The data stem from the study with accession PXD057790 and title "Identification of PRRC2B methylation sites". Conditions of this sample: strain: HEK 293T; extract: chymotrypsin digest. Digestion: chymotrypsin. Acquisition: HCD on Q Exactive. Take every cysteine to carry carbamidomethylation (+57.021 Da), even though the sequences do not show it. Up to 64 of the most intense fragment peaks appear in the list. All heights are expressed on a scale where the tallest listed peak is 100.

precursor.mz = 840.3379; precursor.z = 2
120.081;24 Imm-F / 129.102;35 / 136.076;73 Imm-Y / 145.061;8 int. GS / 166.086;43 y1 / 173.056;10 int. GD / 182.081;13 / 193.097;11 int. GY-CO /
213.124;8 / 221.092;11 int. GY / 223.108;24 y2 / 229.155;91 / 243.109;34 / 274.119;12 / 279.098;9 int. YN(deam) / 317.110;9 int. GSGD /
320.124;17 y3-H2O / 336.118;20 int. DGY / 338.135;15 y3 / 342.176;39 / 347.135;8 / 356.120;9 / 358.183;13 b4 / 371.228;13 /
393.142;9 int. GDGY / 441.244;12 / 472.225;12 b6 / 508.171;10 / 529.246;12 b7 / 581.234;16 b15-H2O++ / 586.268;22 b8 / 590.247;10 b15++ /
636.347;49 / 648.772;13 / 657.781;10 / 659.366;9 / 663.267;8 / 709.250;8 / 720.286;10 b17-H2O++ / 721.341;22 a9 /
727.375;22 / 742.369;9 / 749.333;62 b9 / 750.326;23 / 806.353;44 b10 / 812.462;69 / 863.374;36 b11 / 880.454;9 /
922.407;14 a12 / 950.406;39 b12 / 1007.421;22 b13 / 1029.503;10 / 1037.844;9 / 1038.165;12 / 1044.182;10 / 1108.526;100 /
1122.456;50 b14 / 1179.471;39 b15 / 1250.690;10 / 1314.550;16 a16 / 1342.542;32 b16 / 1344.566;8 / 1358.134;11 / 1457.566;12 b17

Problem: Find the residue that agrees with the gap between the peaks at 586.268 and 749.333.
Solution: Taking the difference yields 163.065, in agreement with tyrosine (Y), residue mass 163.063.

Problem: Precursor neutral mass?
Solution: Neutral mass: 1678.661 Da; formula: (m/z − 1.00728) × 2.

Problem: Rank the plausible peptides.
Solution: GGSRGGGGYGGSGDGYN(deam)GF
P(correct): 0.99

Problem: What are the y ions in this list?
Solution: y1, y2 and y3.

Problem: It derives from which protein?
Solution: Heterogeneous nuclear ribonucleoprotein A1 (HNRNPA1, P09651), residues 229 to 247 (not unique: other genes encoding it, 1).